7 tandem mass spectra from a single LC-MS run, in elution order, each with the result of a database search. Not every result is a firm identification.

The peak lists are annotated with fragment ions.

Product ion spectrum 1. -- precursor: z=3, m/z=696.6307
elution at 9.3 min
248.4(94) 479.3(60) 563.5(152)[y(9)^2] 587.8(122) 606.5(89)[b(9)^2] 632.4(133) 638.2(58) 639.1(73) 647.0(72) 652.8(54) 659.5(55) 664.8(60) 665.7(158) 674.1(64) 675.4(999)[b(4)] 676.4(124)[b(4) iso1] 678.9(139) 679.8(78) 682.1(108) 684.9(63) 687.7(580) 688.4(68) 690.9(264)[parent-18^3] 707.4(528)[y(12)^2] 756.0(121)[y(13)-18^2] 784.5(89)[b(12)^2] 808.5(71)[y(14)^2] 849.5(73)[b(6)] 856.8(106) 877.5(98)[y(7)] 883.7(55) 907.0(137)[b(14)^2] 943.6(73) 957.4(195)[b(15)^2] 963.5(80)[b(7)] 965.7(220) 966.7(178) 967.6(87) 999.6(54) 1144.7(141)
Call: [+229.1629]-ENSDSSNPENQNMNTR with a sodium ion in place of a proton (+21.982 Da) (unlocalised) (tentative)

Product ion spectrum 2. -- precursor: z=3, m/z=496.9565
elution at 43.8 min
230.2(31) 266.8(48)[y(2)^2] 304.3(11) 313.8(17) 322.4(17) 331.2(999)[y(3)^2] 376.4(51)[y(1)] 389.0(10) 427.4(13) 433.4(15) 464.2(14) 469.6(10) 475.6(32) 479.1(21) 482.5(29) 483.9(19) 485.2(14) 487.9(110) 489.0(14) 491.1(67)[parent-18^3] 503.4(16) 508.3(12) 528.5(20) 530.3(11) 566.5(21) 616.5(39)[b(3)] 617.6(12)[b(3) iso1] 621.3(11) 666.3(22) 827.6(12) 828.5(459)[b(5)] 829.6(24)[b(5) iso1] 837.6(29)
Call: [+229.1629]-C[+57.0215]IIPN[+0.9840]ERK[+229.1629] (confident)

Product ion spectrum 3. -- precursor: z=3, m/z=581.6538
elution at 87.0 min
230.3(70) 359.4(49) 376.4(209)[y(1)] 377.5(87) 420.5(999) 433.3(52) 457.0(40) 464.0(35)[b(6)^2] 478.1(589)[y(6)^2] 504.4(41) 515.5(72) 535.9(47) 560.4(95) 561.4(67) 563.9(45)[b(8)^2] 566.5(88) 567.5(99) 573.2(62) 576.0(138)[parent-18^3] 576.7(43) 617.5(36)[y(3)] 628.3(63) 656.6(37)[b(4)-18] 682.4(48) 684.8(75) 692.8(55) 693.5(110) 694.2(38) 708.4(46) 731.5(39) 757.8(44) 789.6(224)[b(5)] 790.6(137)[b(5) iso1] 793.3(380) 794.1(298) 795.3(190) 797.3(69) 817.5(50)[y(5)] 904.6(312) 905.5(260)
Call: [+229.1629]-ETTLDDISQIK[+229.1629], carrying a sodium ion in place of a proton (+21.982 Da) at an undetermined site (fairly confident)

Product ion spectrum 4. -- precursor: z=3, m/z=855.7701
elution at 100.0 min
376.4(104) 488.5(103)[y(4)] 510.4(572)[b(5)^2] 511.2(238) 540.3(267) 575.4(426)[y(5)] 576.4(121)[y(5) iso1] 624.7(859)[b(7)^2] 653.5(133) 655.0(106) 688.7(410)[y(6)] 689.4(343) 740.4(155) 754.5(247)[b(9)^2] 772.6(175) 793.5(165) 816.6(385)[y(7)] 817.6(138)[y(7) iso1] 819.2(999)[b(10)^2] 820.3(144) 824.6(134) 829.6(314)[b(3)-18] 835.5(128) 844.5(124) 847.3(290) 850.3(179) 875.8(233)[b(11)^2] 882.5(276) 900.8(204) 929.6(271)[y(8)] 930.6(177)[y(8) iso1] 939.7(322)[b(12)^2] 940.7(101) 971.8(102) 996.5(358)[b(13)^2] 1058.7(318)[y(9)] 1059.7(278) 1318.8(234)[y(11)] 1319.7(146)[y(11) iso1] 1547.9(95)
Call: [+229.1629]-K[+229.1629]MEGDLN[+0.9840]EMEIQLSQANR (fairly confident)

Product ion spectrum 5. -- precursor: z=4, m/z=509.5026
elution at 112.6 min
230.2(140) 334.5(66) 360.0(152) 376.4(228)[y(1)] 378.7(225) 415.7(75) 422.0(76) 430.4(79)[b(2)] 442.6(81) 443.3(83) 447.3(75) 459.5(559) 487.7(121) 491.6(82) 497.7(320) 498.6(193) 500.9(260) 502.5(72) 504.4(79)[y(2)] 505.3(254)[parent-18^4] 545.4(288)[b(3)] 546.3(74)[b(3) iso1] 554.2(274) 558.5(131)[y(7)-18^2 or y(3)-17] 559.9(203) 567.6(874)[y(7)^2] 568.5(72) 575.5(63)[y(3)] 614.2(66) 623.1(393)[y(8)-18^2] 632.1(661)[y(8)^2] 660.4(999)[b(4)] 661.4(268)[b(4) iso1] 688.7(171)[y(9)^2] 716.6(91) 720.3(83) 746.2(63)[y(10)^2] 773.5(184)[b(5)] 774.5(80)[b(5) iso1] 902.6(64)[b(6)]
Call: [+229.1629]-SIDDLEDELYAQK[+229.1629] + a calcium ion in place of two protons (+37.947 Da) (site open) (fairly confident)

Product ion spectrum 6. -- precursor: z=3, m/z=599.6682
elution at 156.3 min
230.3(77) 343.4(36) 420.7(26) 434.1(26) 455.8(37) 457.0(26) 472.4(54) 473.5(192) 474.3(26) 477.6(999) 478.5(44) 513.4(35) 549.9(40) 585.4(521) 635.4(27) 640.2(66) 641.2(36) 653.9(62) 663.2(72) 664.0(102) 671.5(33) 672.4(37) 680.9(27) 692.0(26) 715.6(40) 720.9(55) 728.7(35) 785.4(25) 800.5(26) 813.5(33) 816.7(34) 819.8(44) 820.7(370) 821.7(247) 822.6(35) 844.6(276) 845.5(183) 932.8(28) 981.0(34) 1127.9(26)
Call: unidentified

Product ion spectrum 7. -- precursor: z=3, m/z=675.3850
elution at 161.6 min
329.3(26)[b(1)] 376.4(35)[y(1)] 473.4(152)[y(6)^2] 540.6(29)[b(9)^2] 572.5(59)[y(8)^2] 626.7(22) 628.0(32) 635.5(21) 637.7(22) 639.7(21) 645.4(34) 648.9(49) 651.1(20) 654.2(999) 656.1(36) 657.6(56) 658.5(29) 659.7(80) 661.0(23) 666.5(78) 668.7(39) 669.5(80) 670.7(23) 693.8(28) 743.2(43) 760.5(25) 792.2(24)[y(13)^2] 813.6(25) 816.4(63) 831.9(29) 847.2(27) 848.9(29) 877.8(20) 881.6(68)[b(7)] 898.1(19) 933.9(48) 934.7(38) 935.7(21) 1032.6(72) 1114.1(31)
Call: [+229.1629]-VIGGLPDVVTIM[+15.9949]EGK[+229.1629] plus a sodium ion in place of a proton (+21.982 Da), site not determined (doubtful)

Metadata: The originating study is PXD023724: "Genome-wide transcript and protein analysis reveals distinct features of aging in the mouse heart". Sample origin: Mus musculus. The sample: strain: Diversity Outbred; material: heart; mixed in run: 10 mice of ages 6, 12 and 18 months, both sexes. Digestion protease: trypsin. MS/MS on Orbitrap Fusion, fragmentation by CID. Fragments were measured at unit resolution, so match them within 0.5 m/z.